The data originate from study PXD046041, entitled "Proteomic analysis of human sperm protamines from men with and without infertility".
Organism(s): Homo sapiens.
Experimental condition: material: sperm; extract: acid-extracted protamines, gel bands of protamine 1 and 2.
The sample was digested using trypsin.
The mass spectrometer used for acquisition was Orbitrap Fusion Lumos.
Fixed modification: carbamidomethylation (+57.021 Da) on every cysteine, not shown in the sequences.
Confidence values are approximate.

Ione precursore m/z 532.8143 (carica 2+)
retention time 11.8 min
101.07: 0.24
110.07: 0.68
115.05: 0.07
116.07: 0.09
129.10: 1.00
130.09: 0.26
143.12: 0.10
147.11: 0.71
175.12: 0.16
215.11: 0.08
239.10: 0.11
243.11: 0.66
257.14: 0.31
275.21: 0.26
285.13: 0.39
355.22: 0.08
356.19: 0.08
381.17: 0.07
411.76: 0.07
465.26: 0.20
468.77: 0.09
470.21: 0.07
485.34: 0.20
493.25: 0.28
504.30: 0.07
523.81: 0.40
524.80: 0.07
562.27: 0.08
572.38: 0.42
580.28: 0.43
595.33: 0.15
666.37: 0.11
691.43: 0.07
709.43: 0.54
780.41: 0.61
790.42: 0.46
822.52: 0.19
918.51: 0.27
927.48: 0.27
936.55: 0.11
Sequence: GGQLHSPLKK (prob. 0.99)
PTMs: none
Cleavages seen: 8 of 9
Source protein: Protein FAM209A (FAM209A, Q5JX71)
Position in protein: 92-101
Protein's organism: Homo sapiens
Measured neutral mass: 1063.614 Da
Labelled peaks:
* 147.11 = y1
* 275.21 = y2
* 485.34 = y4
* 572.38 = y5
* 709.43 = y6
* 355.22 = y6^2+
* 822.52 = y7
* 411.76 = y7^2+
* 504.30 = y9^2+
* 115.05 = b2
* 243.11 = b3
* 356.19 = b4
* 493.25 = b5
* 580.28 = b6
* 790.42 = b8
* 918.51 = b9
* 129.10 = y1-H2O
* 130.09 = y1-NH3
* 691.43 = y6-H2O
* 562.27 = b6-H2O
* 215.11 = a3
* 465.26 = a5
* 523.81 = precursor-H2O^2+
* 101.07 = immonium Q
* 110.07 = immonium H